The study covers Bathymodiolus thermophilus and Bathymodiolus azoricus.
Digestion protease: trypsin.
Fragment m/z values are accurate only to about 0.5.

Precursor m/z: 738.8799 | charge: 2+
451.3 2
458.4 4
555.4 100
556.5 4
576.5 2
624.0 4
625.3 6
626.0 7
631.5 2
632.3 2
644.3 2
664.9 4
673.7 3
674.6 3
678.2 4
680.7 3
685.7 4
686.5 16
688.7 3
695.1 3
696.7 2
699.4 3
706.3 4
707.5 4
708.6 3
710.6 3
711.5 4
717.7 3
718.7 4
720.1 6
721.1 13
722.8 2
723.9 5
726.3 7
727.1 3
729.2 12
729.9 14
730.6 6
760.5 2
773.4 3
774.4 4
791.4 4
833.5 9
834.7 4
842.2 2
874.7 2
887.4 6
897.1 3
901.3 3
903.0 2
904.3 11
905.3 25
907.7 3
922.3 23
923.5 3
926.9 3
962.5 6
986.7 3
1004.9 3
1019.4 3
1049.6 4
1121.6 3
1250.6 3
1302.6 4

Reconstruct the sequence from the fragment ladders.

Neutral precursor mass: 1475.745 Da, from m/z 738.8799 at charge 2+.

From the C-terminus, the y series, with water plus one proton (19.018) as its origin:
y? 458.4: +439.4 = residues left unassigned
y? 555.4: +97.0 = P
y? 686.5: +131.1 = M
y? 833.5: +147.0 = F
y? 962.5: +129.0 = E
y? 1049.6: +87.1 = S
y? 1250.6: +201.0 = possibly N + S (order not shown)
Subtract the last y ion from the whole peptide (MH+): 226.2 = possibly E + P, or L/I + L/I (order not shown)

In the b series, reading runs from the N-terminus and begins at a proton (1.007):
b? 644.3: +643.3 = residues left unassigned
b? 791.4: +147.1 = F
b? 922.3: +130.9 = M
b? 1019.4: +97.1 = P
b? 1302.6: +283.2 = possibly P + W (order not shown)
Delta (MH+ - H2O - last b): 156.1 = R

So far the sequence reads [226.2][201.0]SEFMP[283.2]R, with masses in place of the unread parts.

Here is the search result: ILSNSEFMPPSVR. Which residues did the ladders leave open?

Gap 226.2 -> IL (226.168)
Gap 201.0 -> SN (201.075)
Gap 283.2 -> PSV (283.153)
Whole peptide: calculated 1475.744 Da, measured 1475.745.

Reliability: secure
Interpreted peaks: 458.4 y4; 555.4 y5; 556.5 y5 M+1; 644.3 b6; 686.5 y6; 729.9 prec-H2O++; 773.4 b7-H2O; 774.4 b7-NH3; 791.4 b7; 833.5 y7; 834.7 y7 M+1; 904.3 b8-H2O; 905.3 b8-NH3; 922.3 b8; 923.5 b8 M+1; 962.5 y8; 1019.4 b9; 1049.6 y9; 1250.6 y11; 1302.6 b12